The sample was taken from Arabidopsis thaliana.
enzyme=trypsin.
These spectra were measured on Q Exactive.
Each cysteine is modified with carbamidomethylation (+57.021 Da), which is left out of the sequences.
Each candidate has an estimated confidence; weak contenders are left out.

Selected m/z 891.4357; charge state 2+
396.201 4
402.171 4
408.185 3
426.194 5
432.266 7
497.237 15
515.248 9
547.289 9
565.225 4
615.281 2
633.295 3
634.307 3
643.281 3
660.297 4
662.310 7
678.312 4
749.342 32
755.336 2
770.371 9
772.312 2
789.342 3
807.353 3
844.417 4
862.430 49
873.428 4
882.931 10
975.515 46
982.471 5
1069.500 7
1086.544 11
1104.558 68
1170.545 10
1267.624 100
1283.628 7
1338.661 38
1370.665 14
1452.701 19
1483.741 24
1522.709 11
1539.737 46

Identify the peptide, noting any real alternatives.
EISNAYEILSDDEKR
Estimated probability: 99%
Other contenders: none in contention

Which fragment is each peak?
497.237 b5-H2O; 515.248 b5; 547.289 y4; 660.297 b6-H2O; 662.310 y5; 678.312 b6; 749.342 y6; 770.371 y13++; 789.342 b7-H2O; 807.353 b7; 844.417 y7-H2O; 862.430 y7; 975.515 y8; 1086.544 y9-H2O; 1104.558 y9; 1267.624 y10; 1338.661 y11; 1452.701 y12; 1522.709 y13-NH3; 1539.737 y13

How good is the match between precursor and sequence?
By calculation the m/z is 891.4312, which means an error of +5.0 ppm.